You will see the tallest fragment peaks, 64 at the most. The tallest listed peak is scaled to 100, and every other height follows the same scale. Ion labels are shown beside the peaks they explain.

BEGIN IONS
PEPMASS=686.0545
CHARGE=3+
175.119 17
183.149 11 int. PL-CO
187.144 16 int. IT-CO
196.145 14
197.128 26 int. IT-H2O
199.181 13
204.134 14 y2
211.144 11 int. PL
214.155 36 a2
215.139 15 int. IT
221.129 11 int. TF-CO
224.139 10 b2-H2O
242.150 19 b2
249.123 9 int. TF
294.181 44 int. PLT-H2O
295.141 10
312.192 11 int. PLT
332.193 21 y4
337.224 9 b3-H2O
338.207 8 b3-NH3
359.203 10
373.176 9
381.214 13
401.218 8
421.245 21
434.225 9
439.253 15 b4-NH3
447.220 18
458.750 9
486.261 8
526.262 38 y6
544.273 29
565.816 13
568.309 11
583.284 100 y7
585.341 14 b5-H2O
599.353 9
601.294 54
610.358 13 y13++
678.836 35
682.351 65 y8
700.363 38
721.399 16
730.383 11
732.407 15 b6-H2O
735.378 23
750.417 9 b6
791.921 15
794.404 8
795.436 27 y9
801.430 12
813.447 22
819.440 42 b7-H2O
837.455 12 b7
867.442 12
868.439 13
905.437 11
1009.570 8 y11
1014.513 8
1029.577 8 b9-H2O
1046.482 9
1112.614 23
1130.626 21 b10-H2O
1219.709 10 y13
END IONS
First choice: QIITFFSPLTILVGPN[Ammonia-loss]GAGK
ID confidence: 75%
Neutral mass: 2055.142 Da

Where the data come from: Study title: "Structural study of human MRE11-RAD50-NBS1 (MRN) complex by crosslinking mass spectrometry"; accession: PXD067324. Sample: Homo sapiens. Recorded for this sample: material: purified recombinant MRN complex with ATM and DNA; strain: Expi293F (expression host); treatment: BS3 crosslinking with 80 bp dsDNA, ATP and ATM; extract: in-gel trypsin digest. The digestion used trypsin. Instrument: Orbitrap Exploris 480. Peaks come from MaxQuant's processed lists, in which most multiply charged fragments are given as 1+.